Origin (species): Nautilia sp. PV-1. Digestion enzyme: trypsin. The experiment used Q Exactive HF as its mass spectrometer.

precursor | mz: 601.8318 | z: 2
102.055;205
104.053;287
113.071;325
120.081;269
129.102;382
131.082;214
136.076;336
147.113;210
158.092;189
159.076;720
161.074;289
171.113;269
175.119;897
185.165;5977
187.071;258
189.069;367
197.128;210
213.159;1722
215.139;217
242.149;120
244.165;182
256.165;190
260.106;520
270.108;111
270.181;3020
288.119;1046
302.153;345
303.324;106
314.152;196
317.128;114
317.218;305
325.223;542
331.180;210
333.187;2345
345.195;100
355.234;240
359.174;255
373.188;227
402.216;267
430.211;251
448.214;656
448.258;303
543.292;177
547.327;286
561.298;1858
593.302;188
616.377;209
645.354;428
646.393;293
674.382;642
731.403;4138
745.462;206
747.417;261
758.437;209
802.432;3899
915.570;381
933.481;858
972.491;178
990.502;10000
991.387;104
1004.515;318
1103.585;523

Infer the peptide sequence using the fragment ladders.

The precursor appears at m/z 601.8318 with charge 2+; its neutral mass is 1201.649 Da.

y ladder, read from the C-terminal end, beginning with water plus a proton (19.018):
y1 175.119: +156.101 = R
y3 333.187: +158.068 = perhaps A + S, or G + T (order unknown)
y4 448.214: +115.027 = D
y5 561.298: +113.084 = L/I
y6 674.382: +113.084 = L/I
y7 731.403: +57.021 = G
y9 933.481: +202.078 = perhaps A + M, or D + S, or T + T (order unknown)
y10 990.502: +57.021 = G
y11 1103.585: +113.083 = L/I
Difference between MH+ and the last y ion: 99.07 = V

Reading the b ions from the N-terminus, with a proton (1.007) as the start:
b2 213.159: +212.152 = perhaps L/I + V (order unknown)
b3 270.181: +57.022 = G

Putting the steps together: VLG[gap 202.078]GLLD[gap 158.068]R. This is not a full sequence. Mass does not tell L from I, so L stands for either.

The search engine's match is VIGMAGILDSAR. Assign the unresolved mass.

202.078 Da is MA, whose residues add up to 202.078.
158.068 Da is SA, whose residues add up to 158.069.
The peptide's calculated mass is 1201.649 Da.

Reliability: high
Peak labels: y1 = 175.119, y3 = 333.187, y4 = 448.214, y5 = 561.298, y6 = 674.382, y7 = 731.403, y9 = 933.481, y10 = 990.502, y11 = 1103.585, b2 = 213.159, b3 = 270.181, y1-NH3 = 158.092, y5-H2O = 543.292, y10-H2O = 972.491, a2 = 185.165, int SA-CO = 131.082, int SA = 159.076, int GM-CO = 161.074, int IG = 171.113, int GM = 189.069, int AGI = 242.149, int GMA = 260.106, int IGM = 302.153, int GMAG = 317.128, int AGIL = 355.234, int IGMA = 373.188, Imm-M = 104.053